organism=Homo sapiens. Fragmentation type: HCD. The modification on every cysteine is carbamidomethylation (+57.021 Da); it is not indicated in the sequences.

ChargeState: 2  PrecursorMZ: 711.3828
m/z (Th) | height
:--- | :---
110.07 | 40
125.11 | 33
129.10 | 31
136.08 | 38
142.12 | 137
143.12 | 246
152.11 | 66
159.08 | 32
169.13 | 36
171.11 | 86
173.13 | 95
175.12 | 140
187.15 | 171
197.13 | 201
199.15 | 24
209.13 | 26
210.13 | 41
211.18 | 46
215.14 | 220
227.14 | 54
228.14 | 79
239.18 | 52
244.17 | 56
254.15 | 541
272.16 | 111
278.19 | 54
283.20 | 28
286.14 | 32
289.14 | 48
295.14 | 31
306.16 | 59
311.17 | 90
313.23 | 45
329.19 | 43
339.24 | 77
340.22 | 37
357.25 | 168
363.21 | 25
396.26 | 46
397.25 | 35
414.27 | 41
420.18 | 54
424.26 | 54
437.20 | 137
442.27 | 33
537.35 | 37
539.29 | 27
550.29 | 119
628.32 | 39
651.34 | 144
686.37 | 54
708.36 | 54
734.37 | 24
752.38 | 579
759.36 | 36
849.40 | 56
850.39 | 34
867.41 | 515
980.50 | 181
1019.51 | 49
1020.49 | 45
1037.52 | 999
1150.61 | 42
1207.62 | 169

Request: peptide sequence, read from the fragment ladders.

For the precursor at m/z 711.3828 in charge state 2+, the neutral mass is 1420.751 Da.

y ladder, starting at 19.018 for water plus a proton, read from the C-terminus:
y1 175.12: +156.10 = R
y2 306.16: +131.04 = M
y3 437.20: +131.04 = M
y4 550.29: +113.09 = L/I
y5 651.34: +101.05 = T
y6 752.38: +101.04 = T
y7 867.41: +115.03 = D
y8 980.50: +113.09 = L/I
y9 1037.52: +57.02 = G
y10 1150.61: +113.09 = L/I
y11 1207.62: +57.01 = G
From the end of the y ladder to the whole peptide (MH+): 214.14 = perhaps L/I + T (order unknown)

b ions read from the N-terminal end; the starting point is a proton (1.007):
b2 215.14: +214.13 = perhaps L/I + T (order unknown)
b3 272.16: +57.02 = G
b5 442.27: +170.11 = perhaps A + V, or G + L/I (order unknown)

Putting the steps together: [214.13 Da]GLGLDTTLMMR. This is not a full sequence. L = Leu or Ile.

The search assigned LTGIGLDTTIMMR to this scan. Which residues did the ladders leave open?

The gap of 214.13 is LT, calculated 214.132.
Calculated mass 1420.742 Da; observed 1420.751 Da.

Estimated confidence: 0.99
Labelled peaks:
143.12: GI-28 internal
159.08: TG internal
171.11: GI internal
175.12: y1
187.15: a2
197.13: b2-18
215.14: b2
228.14: GIG internal
244.17: a3
254.15: b3-18
272.16: b3
286.14: GLD internal
289.14: y2-17
306.16: y2
329.19: TGIG internal
414.27: a5
420.18: y3-17
424.26: b5-18
437.20: y3
442.27: b5
537.35: b6-18
550.29: y4
651.34: y5
734.37: y6-18
752.38: y6
849.40: y7-18
850.39: y7-17
867.41: y7
980.50: y8
1019.51: y9-18
1020.49: y9-17
1037.52: y9
1150.61: y10
1207.62: y11